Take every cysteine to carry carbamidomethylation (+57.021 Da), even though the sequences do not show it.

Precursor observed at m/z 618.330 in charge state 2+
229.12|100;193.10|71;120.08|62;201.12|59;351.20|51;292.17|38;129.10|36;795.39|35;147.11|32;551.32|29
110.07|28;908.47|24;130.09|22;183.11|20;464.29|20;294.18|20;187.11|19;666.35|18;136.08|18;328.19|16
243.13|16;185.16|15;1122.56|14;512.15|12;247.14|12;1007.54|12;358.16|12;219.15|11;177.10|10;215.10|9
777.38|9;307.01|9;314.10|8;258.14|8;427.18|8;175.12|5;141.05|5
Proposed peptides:
* LDVEDFLQ[Deamidated]KK (prob. 0.65)
* another sequence or form (prob. 0.35)
Ion assignments:
120.08,Imm-F
129.10,y1-H2O
130.09,y1-NH3
147.11,y1
201.12,a2
229.12,b2
328.19,b3
908.47,y7
1007.54,y8
1122.56,y9

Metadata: Peptides were produced with trypsin as the protease.